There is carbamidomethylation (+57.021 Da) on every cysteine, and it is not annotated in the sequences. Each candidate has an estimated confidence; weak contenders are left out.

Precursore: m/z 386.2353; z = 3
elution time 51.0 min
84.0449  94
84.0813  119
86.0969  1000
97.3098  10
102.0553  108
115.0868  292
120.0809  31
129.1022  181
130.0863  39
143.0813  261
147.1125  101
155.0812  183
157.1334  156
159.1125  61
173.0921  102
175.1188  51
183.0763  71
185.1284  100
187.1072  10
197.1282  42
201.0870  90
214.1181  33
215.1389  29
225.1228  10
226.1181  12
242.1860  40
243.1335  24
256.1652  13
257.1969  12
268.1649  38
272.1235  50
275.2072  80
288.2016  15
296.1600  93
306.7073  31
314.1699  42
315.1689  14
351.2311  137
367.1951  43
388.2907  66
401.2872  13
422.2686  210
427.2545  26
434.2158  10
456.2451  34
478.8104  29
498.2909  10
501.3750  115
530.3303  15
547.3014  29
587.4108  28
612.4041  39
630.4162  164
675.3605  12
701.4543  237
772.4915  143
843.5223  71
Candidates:
1. EALAAAELLKK: secure
Modifications: none | Calculated monoisotopic mass: 1155.6863 Da | Explained intensity: 88% | Backbone bonds with an ion: 9 of 10 | Precursor neutral mass: 1155.684 Da
Labelled peaks: {"147.1125": "y(1)", "275.2072": "y(2)", "388.2907": "y(3)", "501.3750": "y(4)", "630.4162": "y(5)", "701.4543": "y(6)", "351.2311": "y(6)^2", "772.4915": "y(7)", "843.5223": "y(8)", "422.2686": "y(8)^2", "478.8104": "y(9)^2", "201.0870": "b(2)", "314.1699": "b(3)", "456.2451": "b(5)", "129.1022": "y(1)-18", "130.0863": "y(1)-17", "257.1969": "y(2)-18", "612.4041": "y(5)-18", "306.7073": "y(5)-18^2", "183.0763": "b(2)-18", "296.1600": "b(3)-18", "367.1951": "b(4)-18", "102.0553": "a(1)", "173.0921": "a(2)", "115.0868": "int. AA-28", "143.0813": "int. AA", "157.1334": "int. AL-28", "185.1284": "int. AL", "214.1181": "int. AAA", "215.1389": "int. EL-28", "225.1228": "int. EL-18", "242.1860": "int. LK", "243.1335": "int. EL", "256.1652": "int. ALA", "272.1235": "int. AAE", "427.2545": "int. AELL", "84.0449": "immonium E-18", "84.0813": "immonium K-17", "86.0969": "immonium L/I"}

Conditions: The sample originates from Homo sapiens. Fragment ions were generated by HCD.